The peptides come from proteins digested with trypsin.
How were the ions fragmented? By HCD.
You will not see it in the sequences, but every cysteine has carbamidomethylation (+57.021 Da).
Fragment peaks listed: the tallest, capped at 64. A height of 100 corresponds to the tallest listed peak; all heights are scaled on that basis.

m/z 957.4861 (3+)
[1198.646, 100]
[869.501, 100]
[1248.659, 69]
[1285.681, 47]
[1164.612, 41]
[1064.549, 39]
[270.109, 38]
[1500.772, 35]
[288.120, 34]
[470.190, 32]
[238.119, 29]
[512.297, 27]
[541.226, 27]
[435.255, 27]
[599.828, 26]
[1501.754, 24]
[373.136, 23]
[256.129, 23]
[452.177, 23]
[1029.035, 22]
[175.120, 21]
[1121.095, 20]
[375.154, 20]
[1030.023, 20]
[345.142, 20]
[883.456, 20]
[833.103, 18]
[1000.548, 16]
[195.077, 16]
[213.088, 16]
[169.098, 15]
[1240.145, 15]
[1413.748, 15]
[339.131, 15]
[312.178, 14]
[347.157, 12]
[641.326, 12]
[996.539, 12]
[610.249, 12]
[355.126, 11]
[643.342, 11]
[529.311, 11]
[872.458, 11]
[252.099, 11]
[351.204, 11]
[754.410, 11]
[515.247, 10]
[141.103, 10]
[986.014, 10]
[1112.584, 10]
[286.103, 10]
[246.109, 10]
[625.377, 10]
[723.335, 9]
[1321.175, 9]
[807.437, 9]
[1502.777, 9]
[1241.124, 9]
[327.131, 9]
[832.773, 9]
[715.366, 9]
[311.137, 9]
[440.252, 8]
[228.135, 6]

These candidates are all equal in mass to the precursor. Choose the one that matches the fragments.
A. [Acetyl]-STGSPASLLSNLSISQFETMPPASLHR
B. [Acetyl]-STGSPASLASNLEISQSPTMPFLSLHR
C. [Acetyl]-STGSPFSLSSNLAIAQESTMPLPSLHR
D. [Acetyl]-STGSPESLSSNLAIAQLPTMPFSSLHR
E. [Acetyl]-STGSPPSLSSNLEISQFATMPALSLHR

Answer: B, [Acetyl]-STGSPASLASNLEISQSPTMPFLSLHR.

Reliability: high, 99%
Peak identities: 1198.646 = y10+, 869.501 = y7+, 1248.659 = y23++, 1285.681 = y11+, 1164.612 = y21++, 1064.549 = y19++, 270.109 = b3-H2O+, 1500.772 = y13+, 288.120 = b3+, 238.119 = int(SPA-H2O), 512.297 = y4+, 435.255 = y7++, 599.828 = y10++, 256.129 = int(SPA), 1029.035 = y18++, 175.120 = y1+, 1121.095 = y20++, 375.154 = b4+, 1000.548 = y8+, 213.088 = b2-H2O+, 169.098 = int(PA), 1240.145 = y23-NH3++, 1413.748 = y12+, 312.178 = y2+, 347.157 = a4+, 643.342 = y11++, 141.103 = int(PA-CO), 1112.584 = y20-NH3++, 246.109 = int(TGS), 625.377 = y5+, 807.437 = y14++, 440.252 = int(PASLA), 228.135 = int(NL)